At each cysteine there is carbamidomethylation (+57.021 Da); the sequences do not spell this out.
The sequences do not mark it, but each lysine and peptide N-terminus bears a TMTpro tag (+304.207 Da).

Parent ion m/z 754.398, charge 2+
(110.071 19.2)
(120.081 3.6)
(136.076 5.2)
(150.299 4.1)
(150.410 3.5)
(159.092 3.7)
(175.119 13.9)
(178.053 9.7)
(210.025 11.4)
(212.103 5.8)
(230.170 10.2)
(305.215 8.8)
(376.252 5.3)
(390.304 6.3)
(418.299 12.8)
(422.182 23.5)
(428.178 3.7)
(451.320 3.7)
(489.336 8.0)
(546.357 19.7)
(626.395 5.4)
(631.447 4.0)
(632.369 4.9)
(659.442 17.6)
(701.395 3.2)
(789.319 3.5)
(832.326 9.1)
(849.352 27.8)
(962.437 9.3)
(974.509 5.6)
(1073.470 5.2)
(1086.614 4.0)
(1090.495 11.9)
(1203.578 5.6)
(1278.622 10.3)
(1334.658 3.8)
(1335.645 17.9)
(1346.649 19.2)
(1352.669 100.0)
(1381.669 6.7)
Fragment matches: 175.119 is y1 +R; 422.182 is y3 +CS; 849.352 is y7; 962.437 is y8 +L; 1090.495 is y9 +Q; 418.299 is b1 +L; 546.357 is b2 +Q; 659.442 is b3 +L; 1086.614 is b7; 832.326 is y7-NH3; 1073.470 is y9-NH3; 390.304 is a1; 631.447 is a3; 428.178 is internal PSQD; 305.215 is whole tag
Proposed sequence: LQLPSQDCSR [firm]
Mods: only the fixed ones | Share of listed intensity explained: 39% | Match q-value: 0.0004 | Protein: Cubilin (Cubn, Q9JLB4) | Protein positions: 3325-3334 | Organism: Mus musculus | Measured neutral mass: 1506.781 Da

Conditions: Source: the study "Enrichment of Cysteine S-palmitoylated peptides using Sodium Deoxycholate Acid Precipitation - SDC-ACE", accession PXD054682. The study covers Acyrthosiphon pisum and Mus musculus. The protease used was trypsin. Ions fragmented via HCD.